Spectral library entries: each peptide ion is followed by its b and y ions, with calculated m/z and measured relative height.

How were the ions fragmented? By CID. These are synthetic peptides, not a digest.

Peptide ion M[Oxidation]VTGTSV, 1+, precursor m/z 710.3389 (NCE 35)
-----
(506.228,999) "b5"
(464.235,819) "y5"
(593.260,729) "b6"
(348.159,230) "b3"
(247.111,180) "b2"
(405.180,130) "b4"
(306.166,50) "y3"
(363.187,20) "y4"
(563.304,20) "y6"
-----

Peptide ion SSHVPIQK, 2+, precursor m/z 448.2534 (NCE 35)
-----
(361.221,999) "y6++"
(485.308,463) "y4"
(584.377,329) "y5"
(411.199,305) "b4"
(312.130,171) "b3"
(404.737,97) "y7++"
(749.394,85) "b7"
(147.113,73) "y1"
(721.436,61) "y6"
(275.171,49) "y2"
(375.201,49) "b7++"
(388.255,49) "y3"
(508.251,49) "b5"
(175.071,37) "b2"
(621.336,37) "b6"
(311.171,24) "b6++"
(292.692,12) "y5++"
-----

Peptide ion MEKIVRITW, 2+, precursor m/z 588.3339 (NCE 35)
-----
(458.292,999) "y7++"
(674.398,979) "y5"
(787.482,799) "y6"
(502.269,450) "b4"
(486.289,340) "b8++"
(915.577,330) "y7"
(575.330,290) "y4"
(870.523,180) "b7"
(522.814,150) "y8++"
(389.185,140) "b3"
(971.571,130) "b8"
(261.090,120) "b2"
(205.097,110) "y1"
(306.145,110) "y2"
(757.439,110) "b6"
(601.338,100) "b5"
(1044.620,60) "y8"
(435.765,30) "b7++"
(379.223,20) "b6++"
(419.229,20) "y3"
-----

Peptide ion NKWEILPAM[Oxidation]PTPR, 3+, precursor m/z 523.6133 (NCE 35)
-----
(393.202,999) "y7++"
(785.397,400) "y7"
(784.435,380) "b6"
(470.272,260) "y4"
(449.744,230) "y8++"
(671.351,230) "b5"
(506.286,170) "y9++"
(550.284,170) "b9++"
(697.860,80) "b12++"
(617.308,50) "y5"
(175.119,40) "y1"
(663.847,40) "y11++"
(235.640,30) "y4++"
(309.157,30) "y5++"
(441.248,30) "b7++"
(476.766,30) "b8++"
(558.267,30) "b4"
(649.334,30) "b11++"
(688.345,30) "y6"
(243.145,20) "b2"
(272.172,20) "y2"
(429.224,20) "b3"
(336.179,10) "b5++"
(373.219,10) "y3"
(598.810,10) "b10++"
(952.525,10) "b8"
-----

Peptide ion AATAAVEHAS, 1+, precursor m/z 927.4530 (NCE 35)
-----
(822.410,999) "b9"
(751.373,539) "b8"
(443.188,70) "y4"
(614.314,60) "b7"
(314.146,50) "y3"
(785.379,50) "y8"
(542.257,40) "y5"
(613.294,40) "y6"
(684.331,40) "y7"
(485.272,30) "b6"
(386.203,20) "b5"
-----

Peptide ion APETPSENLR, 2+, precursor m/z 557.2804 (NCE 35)
-----
(715.373,999) "y6"
(521.762,629) "y9++"
(816.421,340) "y7"
(399.187,230) "b4"
(945.464,210) "y8"
(358.190,150) "y6++"
(298.140,70) "b3"
(618.321,50) "y5"
(169.097,40) "b2"
(402.246,40) "y3"
(408.714,30) "y7++"
(531.289,30) "y4"
(473.235,20) "y8++"
(175.119,10) "y1"
(939.442,10) "b9"
-----

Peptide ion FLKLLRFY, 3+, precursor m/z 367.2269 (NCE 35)
-----
(476.803,999) "y7++"
(420.261,659) "y6++"
(485.251,200) "y3"
(386.266,190) "b6++"
(459.800,120) "b7++"
(329.150,100) "y2"
(261.160,90) "b2"
(598.335,80) "y4"
(182.081,70) "y1"
(711.419,70) "y5"
(502.339,50) "b4"
(356.213,40) "y5++"
(308.215,30) "b5++"
(299.671,20) "y4++"
(389.255,10) "b3"
-----

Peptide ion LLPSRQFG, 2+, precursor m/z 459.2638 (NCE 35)
-----
(346.180,999) "y6++"
(691.352,340) "y6"
(227.175,120) "b2"
(421.748,40) "b7++"
-----

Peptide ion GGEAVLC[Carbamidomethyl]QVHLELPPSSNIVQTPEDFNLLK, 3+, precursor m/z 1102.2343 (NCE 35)
-----
(949.997,999) "y17++"
(1406.710,539) "b13"
(975.515,260) "y8"
(1051.499,210) "b10"
(1165.594,200) "b22++"
(1076.562,170) "y9"
(1303.689,170) "y11"
(1001.507,110) "b19++"
(1204.621,90) "y10"
(1006.539,80) "y18++"
(1293.626,80) "b12"
(944.965,40) "b18++"
(1389.710,40) "y24++"
(887.943,30) "b17++"
(1115.070,30) "b21++"
(1409.689,30) "b26++"
(634.392,20) "y5"
(844.427,20) "b16++"
(914.440,20) "b9"
(1071.060,20) "y19++"
(1164.583,20) "b11"
(1196.131,20) "y21++"
(1416.773,20) "y12"
(1530.816,20) "y13"
(1579.795,20) "b29++"
(703.858,10) "b13++"
(752.385,10) "b14++"
(1245.666,10) "y22++"
(1278.642,10) "b24++"
(1309.695,10) "y23++"
(1446.252,10) "y25++"
(1466.711,10) "b27++"
(1495.786,10) "y26++"
(1801.933,10) "y16"
-----

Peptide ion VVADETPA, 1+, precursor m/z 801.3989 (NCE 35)
-----
(615.298,999) "b6"
(514.251,60) "b5"
(385.208,40) "b4"
(417.198,40) "y4"
(603.262,40) "y6"
(288.155,20) "y3"
(702.330,20) "y7"
(712.351,20) "b7"
(532.225,10) "y5"
-----

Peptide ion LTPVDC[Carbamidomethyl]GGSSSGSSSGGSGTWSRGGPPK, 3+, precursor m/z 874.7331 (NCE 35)
-----
(1204.530,999) "y26++"
(1205.510,700) "b13"
(1048.956,400) "y23++"
(1106.470,400) "y24++"
(968.941,200) "y22++"
-----

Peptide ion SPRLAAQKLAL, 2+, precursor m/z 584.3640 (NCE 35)
-----
(483.298,999) "b9++"
(518.817,849) "b10++"
(724.410,370) "b7"
(852.505,210) "b8"
(525.314,130) "b5"
(426.756,110) "b8++"
(596.352,100) "b6"
(444.318,50) "y4"
(454.277,40) "b4"
(185.092,20) "b2"
(341.193,20) "b3"
(492.322,20) "y9++"
(643.414,20) "y6"
(965.589,20) "b9"
(203.139,10) "y2"
(316.223,10) "y3"
(540.848,10) "y10++"
(572.377,10) "y5"
-----

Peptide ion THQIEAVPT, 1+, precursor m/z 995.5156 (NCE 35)
-----
(779.405,999) "b7"
(680.336,80) "b6"
(609.299,20) "b5"
(876.457,20) "b8"
-----

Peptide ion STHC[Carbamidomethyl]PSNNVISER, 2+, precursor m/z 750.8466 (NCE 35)
-----
(1015.517,999) "y9"
(656.807,579) "y11++"
(1175.547,280) "y10"
(486.177,230) "b4"
(588.277,100) "y10++"
(326.146,80) "b3"
(391.194,70) "y3"
(1110.500,60) "b10"
(504.278,50) "y4"
(997.416,50) "b9"
(707.331,30) "y12++"
(717.389,30) "y6"
(918.464,30) "y8"
(603.346,20) "y5"
(831.432,20) "y7"
(1326.574,20) "b12"
(784.304,10) "b7"
-----